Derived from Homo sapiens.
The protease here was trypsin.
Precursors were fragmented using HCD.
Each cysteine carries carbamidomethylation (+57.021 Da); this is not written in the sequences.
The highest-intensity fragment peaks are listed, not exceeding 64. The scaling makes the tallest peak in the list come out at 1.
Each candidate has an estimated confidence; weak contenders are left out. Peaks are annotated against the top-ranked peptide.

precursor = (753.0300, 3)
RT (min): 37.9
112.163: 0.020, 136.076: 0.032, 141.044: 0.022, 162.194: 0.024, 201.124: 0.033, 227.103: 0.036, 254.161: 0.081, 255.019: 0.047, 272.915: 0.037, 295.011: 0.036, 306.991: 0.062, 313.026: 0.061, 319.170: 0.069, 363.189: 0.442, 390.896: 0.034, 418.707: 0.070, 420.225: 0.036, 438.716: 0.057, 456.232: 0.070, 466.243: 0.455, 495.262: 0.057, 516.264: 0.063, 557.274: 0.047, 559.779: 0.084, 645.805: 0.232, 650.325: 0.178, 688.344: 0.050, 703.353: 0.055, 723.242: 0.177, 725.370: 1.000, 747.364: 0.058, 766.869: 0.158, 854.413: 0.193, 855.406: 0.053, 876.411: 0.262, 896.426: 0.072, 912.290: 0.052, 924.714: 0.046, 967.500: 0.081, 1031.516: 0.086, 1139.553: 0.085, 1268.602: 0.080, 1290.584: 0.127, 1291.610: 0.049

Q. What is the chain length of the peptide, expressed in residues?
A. Peptide length = 21 residues.

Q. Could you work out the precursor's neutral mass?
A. 2256.068 Da, which is the difference m/z − 1.00728 multiplied by 3.

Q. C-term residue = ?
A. R, that is, arginine.

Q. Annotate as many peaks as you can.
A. 227.103 [internal-PE]; 254.161 [b2]; 319.170 [y3]; 363.189 [y7 2+]; 418.707 [y8-H2O 2+]; 438.716 [b8 2+]; 456.232 [y4]; 466.243 [b4]; 495.262 [b9 2+]; 557.274 [y5]; 559.779 [b10 2+]; 645.805 [b12 2+]; 650.325 [b6]; 725.370 [y7]; 747.364 [b7]; 766.869 [b14 2+]; 854.413 [y8]; 876.411 [b8]; 896.426 [y17 2+]; 967.500 [y9]; 1139.553 [y11]; 1268.602 [y12]; 1290.584 [b12]

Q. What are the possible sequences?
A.
- PRPDPSPEIEGDLQ(deam)PATHGSR	0.90